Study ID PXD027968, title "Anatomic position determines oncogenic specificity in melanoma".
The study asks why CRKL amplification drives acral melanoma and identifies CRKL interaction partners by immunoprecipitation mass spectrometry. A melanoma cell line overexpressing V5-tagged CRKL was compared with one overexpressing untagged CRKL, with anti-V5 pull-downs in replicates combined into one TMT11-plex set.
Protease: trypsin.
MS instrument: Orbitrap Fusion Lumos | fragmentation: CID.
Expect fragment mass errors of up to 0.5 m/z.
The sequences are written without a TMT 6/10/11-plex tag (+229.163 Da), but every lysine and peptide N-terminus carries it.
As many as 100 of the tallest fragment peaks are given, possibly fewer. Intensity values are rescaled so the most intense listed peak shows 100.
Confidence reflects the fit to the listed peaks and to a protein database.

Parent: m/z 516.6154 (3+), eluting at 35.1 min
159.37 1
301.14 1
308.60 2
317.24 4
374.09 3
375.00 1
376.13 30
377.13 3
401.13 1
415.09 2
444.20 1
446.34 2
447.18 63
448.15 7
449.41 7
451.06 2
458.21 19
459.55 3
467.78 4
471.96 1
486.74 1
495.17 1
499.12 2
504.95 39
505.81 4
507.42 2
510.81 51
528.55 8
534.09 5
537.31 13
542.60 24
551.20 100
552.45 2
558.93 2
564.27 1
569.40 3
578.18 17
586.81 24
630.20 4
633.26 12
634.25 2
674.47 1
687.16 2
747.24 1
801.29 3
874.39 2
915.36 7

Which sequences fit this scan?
{"GQSGAGNNWAK": "99%"}

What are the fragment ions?
317.24 [y3²⁺], 374.09 [y4²⁺], 376.13 [y1], 377.13 [y1 isotope], 415.09 [b2], 447.18 [y2], 448.15 [y2 isotope], 458.21 [b8²⁺], 459.55 [y6²⁺], 510.81 [precursor-H2O³⁺], 542.60 [b9-H2O²⁺ or b9-NH3²⁺], 551.20 [b9²⁺], 578.18 [b10-H2O²⁺ or b10-NH3²⁺], 586.81 [b10²⁺], 630.20 [b5], 633.26 [y3], 634.25 [y3 isotope], 687.16 [b6], 801.29 [b7], 915.36 [b8]